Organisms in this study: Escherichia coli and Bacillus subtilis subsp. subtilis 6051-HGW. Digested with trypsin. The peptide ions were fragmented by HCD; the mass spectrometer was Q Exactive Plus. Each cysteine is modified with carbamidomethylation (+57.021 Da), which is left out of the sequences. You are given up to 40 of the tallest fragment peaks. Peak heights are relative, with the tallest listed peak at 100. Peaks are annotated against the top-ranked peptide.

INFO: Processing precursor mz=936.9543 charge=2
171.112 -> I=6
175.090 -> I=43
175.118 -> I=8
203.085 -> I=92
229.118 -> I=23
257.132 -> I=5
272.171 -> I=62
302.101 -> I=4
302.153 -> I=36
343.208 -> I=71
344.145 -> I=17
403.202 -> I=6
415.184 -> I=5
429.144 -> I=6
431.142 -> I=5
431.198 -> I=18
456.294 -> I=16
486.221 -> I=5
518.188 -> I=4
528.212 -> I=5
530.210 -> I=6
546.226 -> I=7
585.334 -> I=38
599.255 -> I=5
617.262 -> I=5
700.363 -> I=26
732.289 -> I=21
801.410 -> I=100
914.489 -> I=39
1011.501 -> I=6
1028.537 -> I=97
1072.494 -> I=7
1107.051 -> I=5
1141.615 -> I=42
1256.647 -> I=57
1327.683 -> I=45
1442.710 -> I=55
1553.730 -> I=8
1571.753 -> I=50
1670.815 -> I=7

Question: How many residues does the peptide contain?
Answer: Residue count: 17.

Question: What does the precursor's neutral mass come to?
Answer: Mass (neutral) 1871.894 Da, computed as (m/z − 1.00728) × 2.

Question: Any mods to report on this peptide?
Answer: None to report.

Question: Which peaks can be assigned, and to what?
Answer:
m/z 175.12: y1 +R
m/z 272.17: y2 +P
m/z 343.21: y3 +A
m/z 456.29: y4 +I
m/z 585.33: y5 +E
m/z 700.36: y6 +D
m/z 801.41: y7 +T
m/z 914.49: y8 +I
m/z 1028.54: y9 +N
m/z 1141.62: y10 +L
m/z 1256.65: y11 +D
m/z 1327.68: y12 +A
m/z 1442.71: y13 +D
m/z 1571.75: y14 +E
m/z 1670.82: y15 +V
m/z 203.09: b2 +MA
m/z 302.15: b3 +V
m/z 431.20: b4 +E
m/z 546.23: b5 +D
m/z 617.26: b6 +A
m/z 732.29: b7 +D
m/z 1072.49: b10 +LNI
m/z 1011.50: y9-NH3
m/z 1553.73: y14-H2O
m/z 528.21: b5-H2O
m/z 599.26: b6-H2O
m/z 175.09: a2
m/z 403.20: a4
m/z 171.11: internal AV
m/z 229.12: internal VE
m/z 302.10: internal DAD
m/z 344.15: internal VED
m/z 415.18: internal AVED
m/z 431.14: internal EDAD

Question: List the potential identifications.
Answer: MAVEDADLNITDEIAPR, near certain, 99%

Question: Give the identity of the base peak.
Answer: It is y7 at m/z 801.410: the last 7 residues (TDEIAPR), charge 1+.